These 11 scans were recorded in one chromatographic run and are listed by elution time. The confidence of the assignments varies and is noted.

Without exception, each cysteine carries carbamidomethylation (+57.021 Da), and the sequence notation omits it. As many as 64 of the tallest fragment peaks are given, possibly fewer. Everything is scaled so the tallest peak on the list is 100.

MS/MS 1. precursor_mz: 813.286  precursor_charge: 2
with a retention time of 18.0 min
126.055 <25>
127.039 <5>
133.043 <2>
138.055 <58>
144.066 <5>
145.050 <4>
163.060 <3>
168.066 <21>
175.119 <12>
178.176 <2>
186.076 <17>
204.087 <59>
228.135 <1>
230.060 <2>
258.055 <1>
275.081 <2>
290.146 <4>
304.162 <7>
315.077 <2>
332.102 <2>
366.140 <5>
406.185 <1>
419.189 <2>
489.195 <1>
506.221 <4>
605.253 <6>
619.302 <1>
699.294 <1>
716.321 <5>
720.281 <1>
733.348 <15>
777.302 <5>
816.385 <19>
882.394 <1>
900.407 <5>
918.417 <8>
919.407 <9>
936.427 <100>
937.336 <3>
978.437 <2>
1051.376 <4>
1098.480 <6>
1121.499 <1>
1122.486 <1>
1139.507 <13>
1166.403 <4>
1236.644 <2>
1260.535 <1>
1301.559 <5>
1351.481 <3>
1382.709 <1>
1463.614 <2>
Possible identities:
  CNGQDNCGDGEDER (0.90)
Calculated monoisotopic mass: 1624.5478 Da
Intensity explained: 12%
Cleavages seen: 11 of 13
Residues the ladder does not order: C1-N2, G10-E11
Ion assignments: y1 at 175.119, y2 at 304.162, y5 at 605.253, y7 at 777.302, y10 at 1166.403, y9 at 1051.376, y12 at 1351.481, y8 at 937.336, y3 at 419.189, b2 at 275.081, b3 at 332.102, a1 at 133.043, b3-NH3 at 315.077, b2-NH3 at 258.055, y6 at 720.281

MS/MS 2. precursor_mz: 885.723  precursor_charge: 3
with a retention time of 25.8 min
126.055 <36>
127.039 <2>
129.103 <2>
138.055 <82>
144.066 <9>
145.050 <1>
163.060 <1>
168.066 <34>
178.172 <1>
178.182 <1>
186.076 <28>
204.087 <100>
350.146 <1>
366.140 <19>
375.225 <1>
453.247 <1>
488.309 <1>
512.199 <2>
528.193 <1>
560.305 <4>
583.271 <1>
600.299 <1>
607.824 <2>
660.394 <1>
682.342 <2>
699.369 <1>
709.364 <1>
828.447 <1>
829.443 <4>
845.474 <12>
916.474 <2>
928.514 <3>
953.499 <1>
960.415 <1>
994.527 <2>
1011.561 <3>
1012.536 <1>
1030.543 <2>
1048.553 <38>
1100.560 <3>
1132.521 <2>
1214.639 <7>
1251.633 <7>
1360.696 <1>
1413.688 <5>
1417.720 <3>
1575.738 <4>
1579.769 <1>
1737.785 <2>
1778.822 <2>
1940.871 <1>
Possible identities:
  SSSSASQSNHSCTSM(+15.99)PSSPATPASGTK (0.60)
Ion assignments: y9 at 829.443, y6 at 560.305, y12 at 1100.560, y1-H2O at 129.103, y10 at 916.474

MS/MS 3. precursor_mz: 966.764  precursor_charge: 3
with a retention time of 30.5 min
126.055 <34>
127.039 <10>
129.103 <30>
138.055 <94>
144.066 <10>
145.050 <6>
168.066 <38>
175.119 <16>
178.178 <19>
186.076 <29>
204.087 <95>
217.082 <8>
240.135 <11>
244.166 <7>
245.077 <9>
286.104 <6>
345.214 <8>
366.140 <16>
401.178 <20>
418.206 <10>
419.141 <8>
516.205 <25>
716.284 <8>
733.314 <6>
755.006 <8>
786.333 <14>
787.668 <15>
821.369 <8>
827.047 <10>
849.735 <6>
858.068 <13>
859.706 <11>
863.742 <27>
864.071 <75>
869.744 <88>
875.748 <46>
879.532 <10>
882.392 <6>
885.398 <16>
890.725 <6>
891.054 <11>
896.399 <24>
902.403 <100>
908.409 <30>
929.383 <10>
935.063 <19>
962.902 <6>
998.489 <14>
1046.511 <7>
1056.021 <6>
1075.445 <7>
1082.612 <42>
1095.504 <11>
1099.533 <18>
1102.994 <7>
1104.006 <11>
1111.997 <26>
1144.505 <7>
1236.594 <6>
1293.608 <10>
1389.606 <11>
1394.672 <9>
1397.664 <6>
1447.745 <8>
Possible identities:
  SSEDEKPGDESSQQTGHTIVCAHQDR (0.90)
Calculated monoisotopic mass: 2897.2482 Da
Intensity explained: 14%
Cleavages seen: 11 of 25
Residues the ladder does not order: S1-D4, E5-K6, P7-Q14, C21-H23, Q24-D25
Ion assignments: y20^2 at 1111.997, y3-NH3 at 401.178, y9 at 1099.533, y1 at 175.119, y7 at 885.398, y6 at 786.333, y8 at 998.489, y3 at 418.206, y11 at 1293.608, y12 at 1394.672, b4 at 419.141, y20-H2O^2 at 1102.994, y10 at 1236.594, b3-H2O at 286.104

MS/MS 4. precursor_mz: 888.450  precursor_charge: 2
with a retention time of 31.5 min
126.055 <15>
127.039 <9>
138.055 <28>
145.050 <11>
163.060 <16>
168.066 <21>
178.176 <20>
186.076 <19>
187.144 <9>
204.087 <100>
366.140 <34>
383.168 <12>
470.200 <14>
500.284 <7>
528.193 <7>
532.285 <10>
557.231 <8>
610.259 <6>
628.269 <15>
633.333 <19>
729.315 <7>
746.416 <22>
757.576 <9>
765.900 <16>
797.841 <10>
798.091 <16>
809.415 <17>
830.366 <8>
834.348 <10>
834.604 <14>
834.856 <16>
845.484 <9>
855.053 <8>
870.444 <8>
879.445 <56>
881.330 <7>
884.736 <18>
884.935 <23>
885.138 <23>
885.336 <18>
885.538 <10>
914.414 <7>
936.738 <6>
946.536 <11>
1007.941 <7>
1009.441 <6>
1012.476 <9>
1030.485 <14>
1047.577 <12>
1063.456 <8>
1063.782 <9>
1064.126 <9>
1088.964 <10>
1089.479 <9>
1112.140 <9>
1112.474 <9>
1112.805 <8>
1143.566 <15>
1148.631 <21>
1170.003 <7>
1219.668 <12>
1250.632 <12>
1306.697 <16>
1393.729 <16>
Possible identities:
  SASHSSATTTVLTTQQR (0.99)
Calculated monoisotopic mass: 1774.8810 Da
Intensity explained: 37%
Cleavages seen: 12 of 16
Residues the ladder does not order: S1-A2, T14-R17
Ion assignments: parent-H2O^2 at 879.445, y6 at 746.416, y10 at 1148.631, y5 at 633.333, y15^2 at 809.415, y13 at 1393.729, y14^2 at 765.900, y12 at 1306.697, b7 at 628.269, b12 at 1143.566, b5 at 470.200, b11 at 1030.485, y9 at 1047.577, b4 at 383.168, y11 at 1219.668, y8 at 946.536, y4 at 532.285, b11-H2O at 1012.476, y7 at 845.484, b6 at 557.231, b9 at 830.366, b8 at 729.315, b7-H2O at 610.259

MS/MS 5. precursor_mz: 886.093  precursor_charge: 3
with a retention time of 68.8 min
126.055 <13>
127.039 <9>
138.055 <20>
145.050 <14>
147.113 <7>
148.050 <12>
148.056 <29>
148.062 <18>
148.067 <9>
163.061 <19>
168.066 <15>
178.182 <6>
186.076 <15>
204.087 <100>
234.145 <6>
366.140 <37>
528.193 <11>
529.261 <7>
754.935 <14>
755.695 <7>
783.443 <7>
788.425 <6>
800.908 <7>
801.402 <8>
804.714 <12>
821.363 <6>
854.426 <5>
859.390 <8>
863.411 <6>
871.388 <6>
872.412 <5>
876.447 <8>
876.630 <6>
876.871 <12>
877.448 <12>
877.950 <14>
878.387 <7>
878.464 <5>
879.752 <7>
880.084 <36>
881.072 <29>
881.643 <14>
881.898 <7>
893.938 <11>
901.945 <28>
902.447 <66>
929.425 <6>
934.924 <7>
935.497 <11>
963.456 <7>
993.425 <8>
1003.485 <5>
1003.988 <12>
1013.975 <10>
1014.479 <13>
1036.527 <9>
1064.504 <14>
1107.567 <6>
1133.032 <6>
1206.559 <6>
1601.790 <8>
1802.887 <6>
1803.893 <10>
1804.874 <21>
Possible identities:
  MLFHTTSLCFVCSHFAAGQSQVK (0.90)
Calculated monoisotopic mass: 2655.2396 Da
Intensity explained: 17%
Cleavages seen: 8 of 22
Residues the ladder does not order: M1-L2, S7-H14, A16-V22
Ion assignments: parent-H2O^3 at 880.084, y19^2 at 1064.504, y18^2 iso1 at 1014.479, y21^3 at 804.714, y9 at 935.497, y18^2 at 1013.975, y17^2 at 963.456, y20^3 at 755.695, y1 at 147.113, b4 at 529.261, b15^2 at 934.924, y21^2 at 1206.559, y20^2 at 1133.032, y8 at 788.425

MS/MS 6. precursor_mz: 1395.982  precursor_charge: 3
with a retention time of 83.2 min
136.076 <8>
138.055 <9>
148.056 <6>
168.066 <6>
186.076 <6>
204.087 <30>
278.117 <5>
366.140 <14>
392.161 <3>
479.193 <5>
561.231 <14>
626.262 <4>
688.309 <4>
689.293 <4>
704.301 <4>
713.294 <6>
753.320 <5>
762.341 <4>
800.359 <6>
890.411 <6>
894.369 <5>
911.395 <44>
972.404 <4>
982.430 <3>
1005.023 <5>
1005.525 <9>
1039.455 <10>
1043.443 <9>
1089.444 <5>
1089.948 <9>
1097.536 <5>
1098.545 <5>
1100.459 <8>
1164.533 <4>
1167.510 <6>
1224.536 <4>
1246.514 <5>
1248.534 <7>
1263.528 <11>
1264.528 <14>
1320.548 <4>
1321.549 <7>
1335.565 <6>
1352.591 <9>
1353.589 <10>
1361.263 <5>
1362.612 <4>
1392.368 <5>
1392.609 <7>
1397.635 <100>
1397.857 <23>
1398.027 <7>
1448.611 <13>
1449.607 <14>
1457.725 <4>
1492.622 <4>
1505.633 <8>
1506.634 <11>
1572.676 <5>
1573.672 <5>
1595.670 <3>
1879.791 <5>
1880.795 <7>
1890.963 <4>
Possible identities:
  KVDGSLSPQWGTAEPTLQIPSVSFEDEGTYECEAENSK (0.60)
  KERPTSLNVFPLADGMCPNDEM(+15.99)SESGQSSAAATPSTTGTK (0.10)
Ion assignments (best match): y19^2 iso1 at 1089.948, b19^2 iso1 at 1005.525, imm Y at 136.076, y19^2 at 1089.444, b19^2 at 1005.023, b10 at 1098.545

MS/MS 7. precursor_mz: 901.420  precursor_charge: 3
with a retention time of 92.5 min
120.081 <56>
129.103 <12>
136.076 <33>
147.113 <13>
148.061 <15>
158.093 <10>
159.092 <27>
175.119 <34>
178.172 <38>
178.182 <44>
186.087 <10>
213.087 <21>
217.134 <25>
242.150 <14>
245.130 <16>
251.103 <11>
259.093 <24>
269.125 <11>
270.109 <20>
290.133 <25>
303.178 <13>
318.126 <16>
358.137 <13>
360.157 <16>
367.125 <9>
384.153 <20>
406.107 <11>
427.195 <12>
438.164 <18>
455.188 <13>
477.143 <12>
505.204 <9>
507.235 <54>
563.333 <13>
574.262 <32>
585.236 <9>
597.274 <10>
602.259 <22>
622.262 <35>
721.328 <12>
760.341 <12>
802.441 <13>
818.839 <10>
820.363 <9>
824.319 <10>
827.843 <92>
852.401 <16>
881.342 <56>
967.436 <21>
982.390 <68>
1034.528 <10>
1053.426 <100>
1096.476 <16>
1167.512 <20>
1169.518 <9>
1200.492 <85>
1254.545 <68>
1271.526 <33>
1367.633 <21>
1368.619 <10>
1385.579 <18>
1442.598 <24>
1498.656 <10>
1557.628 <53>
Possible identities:
  VNWQSYLQGQMISAEDCEFIQR (0.90)
Calculated monoisotopic mass: 2701.2265 Da
Intensity explained: 24%
Cleavages seen: 10 of 21
Residues the ladder does not order: V1-Q10, C17-E18, F19-I20
Ion assignments: y10 at 1254.545, imm F at 120.081, y1 at 175.119, imm Y at 136.076, imm W at 159.092, y7 at 967.436, y11 at 1367.633, y9 at 1167.512, y8 at 1096.476, y6 at 852.401, y2 at 303.178, y4 at 563.333, b6-H2O at 760.341, y12 at 1498.656, y1-NH3 at 158.093, b5-H2O at 597.274

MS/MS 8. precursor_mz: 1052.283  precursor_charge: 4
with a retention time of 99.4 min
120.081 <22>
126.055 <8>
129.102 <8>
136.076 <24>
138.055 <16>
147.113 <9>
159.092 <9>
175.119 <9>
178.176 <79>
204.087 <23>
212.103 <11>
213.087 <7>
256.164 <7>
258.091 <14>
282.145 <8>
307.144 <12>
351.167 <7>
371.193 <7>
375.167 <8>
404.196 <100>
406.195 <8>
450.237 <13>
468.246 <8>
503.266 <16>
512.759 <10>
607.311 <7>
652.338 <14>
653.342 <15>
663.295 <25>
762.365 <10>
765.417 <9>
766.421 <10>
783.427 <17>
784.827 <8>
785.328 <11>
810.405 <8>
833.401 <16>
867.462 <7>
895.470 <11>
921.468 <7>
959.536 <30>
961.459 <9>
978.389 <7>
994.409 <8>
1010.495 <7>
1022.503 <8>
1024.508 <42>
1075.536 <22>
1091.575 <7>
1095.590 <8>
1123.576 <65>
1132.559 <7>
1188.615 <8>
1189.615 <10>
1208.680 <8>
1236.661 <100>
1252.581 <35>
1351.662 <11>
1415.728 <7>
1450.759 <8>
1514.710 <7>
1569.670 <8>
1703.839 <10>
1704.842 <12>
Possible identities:
  LGPTHFLEEVLPPSSVTTIYELGPNYVGSFQAVCVPCK (0.90)
Calculated monoisotopic mass: 4205.0853 Da
Intensity explained: 60%
Cleavages seen: 18 of 37
Residues the ladder does not order: L1-F6, P12-Y20, E21-N25, G28-F30
Ion assignments: y3 at 404.196, b11 at 1236.661, b10 at 1123.576, b9 at 1024.508, y11 at 1252.581, y5 at 663.295, imm Y at 136.076, imm F at 120.081, y4 at 503.266, y7 at 833.401, b6 at 653.342, internal PC at 258.091, y2 at 307.144, internal PN at 212.103, b8 at 895.470, y12 at 1351.662, b9^2 at 512.759, b7 at 766.421, y6 at 762.365, y8 at 961.459, y1 at 147.113, internal PPS at 282.145, internal PPSSV at 468.246, y1-H2O at 129.102, a10 at 1095.590, internal PNY at 375.167, internal IYE at 406.195, b20^2 at 1091.575, y13 at 1514.710, internal PSSV at 371.193

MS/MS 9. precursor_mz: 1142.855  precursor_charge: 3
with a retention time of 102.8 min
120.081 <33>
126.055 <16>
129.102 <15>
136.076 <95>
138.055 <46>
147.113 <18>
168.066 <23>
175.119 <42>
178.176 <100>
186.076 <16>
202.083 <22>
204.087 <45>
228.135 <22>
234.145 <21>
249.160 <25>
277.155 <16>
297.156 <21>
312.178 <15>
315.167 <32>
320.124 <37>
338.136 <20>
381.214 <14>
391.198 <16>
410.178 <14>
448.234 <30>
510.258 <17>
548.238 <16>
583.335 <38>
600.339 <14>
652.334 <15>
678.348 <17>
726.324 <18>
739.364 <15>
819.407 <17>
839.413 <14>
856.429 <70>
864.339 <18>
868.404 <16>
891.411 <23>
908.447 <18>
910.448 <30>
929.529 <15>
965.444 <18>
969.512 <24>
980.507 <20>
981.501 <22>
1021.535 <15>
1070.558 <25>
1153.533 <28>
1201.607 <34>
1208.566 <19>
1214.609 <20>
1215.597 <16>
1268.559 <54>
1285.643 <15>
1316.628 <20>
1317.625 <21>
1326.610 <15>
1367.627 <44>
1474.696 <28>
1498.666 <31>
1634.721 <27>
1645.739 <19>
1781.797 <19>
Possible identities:
  HGHLNVVGMVGSIDNDFCGTDMTIGTDSALHR (0.90)
Calculated monoisotopic mass: 3425.5551 Da
Intensity explained: 25%
Cleavages seen: 11 of 31
Residues the ladder does not order: H1-D16, G19-T20, G25-D27, S28-L30
Ion assignments: y8 at 856.429, y1 at 175.119, y5 at 583.335, y11 at 1201.607, imm F at 120.081, y14 at 1474.696, y15 at 1634.721, y10 at 1070.558, y9 at 969.512, y12 iso1 at 1317.625, y12 at 1316.628, y16 at 1781.797, y7-H2O^2 at 391.198, y2 at 312.178

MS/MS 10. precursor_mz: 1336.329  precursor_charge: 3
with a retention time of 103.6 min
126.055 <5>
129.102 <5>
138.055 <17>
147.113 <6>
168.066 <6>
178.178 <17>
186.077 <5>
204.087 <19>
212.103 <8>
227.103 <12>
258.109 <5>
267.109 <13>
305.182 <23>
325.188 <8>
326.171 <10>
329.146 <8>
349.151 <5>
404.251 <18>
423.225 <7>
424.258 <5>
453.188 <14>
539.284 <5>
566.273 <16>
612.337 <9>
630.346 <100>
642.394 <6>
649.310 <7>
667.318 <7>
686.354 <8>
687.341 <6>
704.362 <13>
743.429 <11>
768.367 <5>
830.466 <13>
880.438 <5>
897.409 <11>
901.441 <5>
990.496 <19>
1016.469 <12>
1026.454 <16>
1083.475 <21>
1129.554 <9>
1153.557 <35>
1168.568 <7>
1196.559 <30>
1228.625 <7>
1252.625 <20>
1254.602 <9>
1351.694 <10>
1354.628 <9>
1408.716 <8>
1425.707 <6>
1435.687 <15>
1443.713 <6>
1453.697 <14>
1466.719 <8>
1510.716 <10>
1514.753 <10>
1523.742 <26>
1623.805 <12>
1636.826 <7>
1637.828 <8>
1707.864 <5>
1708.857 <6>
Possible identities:
  HEWITTEEGIGTVGISNFAQEALGDVVYCSLPEVGTK (0.99)
Calculated monoisotopic mass: 4005.9306 Da
Intensity explained: 74%
Cleavages seen: 27 of 36
Residues the ladder does not order: H1-E2, G11-T12, S16-E21, P32-E33, G35-T36
Ion assignments: y6 at 630.346, y10 at 1153.557, b10 at 1196.559, y14 at 1523.742, y3 at 305.182, b9 at 1083.475, y11 at 1252.625, y9 at 990.496, y4 at 404.251, b8 at 1026.454, b4 at 566.273, b13-H2O at 1435.687, b13 at 1453.697, b3 at 453.188, y8 at 830.466, b2 at 267.109, internal PE at 227.103, b15 at 1623.805, y7 at 743.429, b7 at 897.409, internal PEV at 326.171, y12 at 1351.694, b14 at 1510.716, b12 at 1354.628, y6-H2O at 612.337, y15 iso1 at 1637.828, y13 at 1466.719, internal AQE at 329.146, a10 at 1168.568, y15 at 1636.826, b5 at 667.318, b5-H2O at 649.310, y16 iso1 at 1708.857, y1 at 147.113, a13 at 1425.707, internal QE at 258.109, y16 at 1707.864, y1-H2O at 129.102, b6 at 768.367, internal SNF at 349.151

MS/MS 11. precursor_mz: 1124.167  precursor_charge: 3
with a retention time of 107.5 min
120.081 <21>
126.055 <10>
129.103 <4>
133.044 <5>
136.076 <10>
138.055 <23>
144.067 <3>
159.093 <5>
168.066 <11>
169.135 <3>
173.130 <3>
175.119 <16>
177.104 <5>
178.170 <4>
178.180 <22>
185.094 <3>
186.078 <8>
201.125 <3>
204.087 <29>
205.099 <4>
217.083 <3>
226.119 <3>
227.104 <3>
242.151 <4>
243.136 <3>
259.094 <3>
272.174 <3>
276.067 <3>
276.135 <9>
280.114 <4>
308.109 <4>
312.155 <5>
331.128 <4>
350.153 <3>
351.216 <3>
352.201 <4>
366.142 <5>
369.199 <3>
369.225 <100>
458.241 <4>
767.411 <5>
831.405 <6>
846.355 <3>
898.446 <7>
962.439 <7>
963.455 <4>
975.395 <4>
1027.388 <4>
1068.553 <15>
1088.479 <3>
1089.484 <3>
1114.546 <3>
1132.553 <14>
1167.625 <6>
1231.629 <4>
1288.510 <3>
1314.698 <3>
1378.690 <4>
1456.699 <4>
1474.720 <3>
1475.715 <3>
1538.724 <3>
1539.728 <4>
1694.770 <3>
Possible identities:
  GFAFDCDDVNFTTDNLCFVGLMSM(+15.99)IDPPR (0.90)
Calculated monoisotopic mass: 3369.4451 Da
Intensity explained: 59%
Cleavages seen: 13 of 28
Residues the ladder does not order: G1-F2, F4-V9, N10-F11, T12-L16, G20-L21, S23-D26
Ion assignments: y3 at 369.225, imm F at 120.081, y1 at 175.119, y10-CH4SO at 1068.553, y10 at 1132.553, b3 at 276.135, y8-CH4SO at 898.446, y8 at 962.439, y11-CH4SO at 1167.625, y7 at 831.405, y7-CH4SO at 767.411, a2 at 177.104, imm C(cam) at 133.044, y11 at 1231.629, internal CF at 308.109, b9 at 1027.388, b2 at 205.099, y3-NH3 at 352.201, internal CF-CO at 280.114, y12 at 1378.690, internal TDN at 331.128, y13 iso1 at 1539.728, y2 at 272.174, y3-H2O at 351.216, y13-CH4SO iso1 at 1475.715, b11 at 1288.510, y13-CH4SO at 1474.720, y13 at 1538.724, y12-CH4SO at 1314.698, internal TD at 217.083, y10-H2O at 1114.546, internal DC at 276.067

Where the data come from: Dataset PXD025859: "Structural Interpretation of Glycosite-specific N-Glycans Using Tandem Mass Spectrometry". Conditions of this sample: organism: Mus musculus; material: brain; treatment: untreated; extract: MAX glycopeptide enrichment. The peptides result from digestion with trypsin. Spectra were recorded on Orbitrap Fusion Lumos using HCD fragmentation.